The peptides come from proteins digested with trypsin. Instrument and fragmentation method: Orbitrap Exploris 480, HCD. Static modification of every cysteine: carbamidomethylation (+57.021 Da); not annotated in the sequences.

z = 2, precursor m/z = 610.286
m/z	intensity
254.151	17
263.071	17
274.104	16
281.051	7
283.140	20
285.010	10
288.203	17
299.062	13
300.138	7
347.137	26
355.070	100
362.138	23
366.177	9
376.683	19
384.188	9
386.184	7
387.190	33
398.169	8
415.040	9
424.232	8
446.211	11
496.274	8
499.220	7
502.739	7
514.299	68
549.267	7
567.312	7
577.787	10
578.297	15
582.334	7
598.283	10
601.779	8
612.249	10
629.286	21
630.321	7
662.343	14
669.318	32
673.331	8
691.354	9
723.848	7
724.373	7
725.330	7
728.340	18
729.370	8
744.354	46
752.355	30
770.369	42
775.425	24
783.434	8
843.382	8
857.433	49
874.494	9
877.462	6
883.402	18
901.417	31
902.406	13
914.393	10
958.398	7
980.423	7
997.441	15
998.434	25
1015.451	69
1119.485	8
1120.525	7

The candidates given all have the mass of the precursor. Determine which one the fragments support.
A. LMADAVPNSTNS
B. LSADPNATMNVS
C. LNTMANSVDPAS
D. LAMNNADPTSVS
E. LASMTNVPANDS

The answer is LSADPNATMNVS, option B. Counting the matched b and y ions gives 0 for A, 6 for B, 0 for C, 1 for D and 0 for E.

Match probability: 0.99
Fragment matches: 387.190 = b4; 598.283 = b6; 669.318 = b7; 770.369 = b8; 901.417 = b9; 1015.451 = b10; 254.151 = b3-H2O; 752.355 = b8-H2O; 883.402 = b9-H2O; 997.441 = b10-H2O; 998.434 = b10-NH3; 601.779 = prec-NH3(2+); 274.104 = SAD internal; 283.140 = PNA internal; 347.137 = TMN internal; 384.188 = PNAT internal; 398.169 = ADPN internal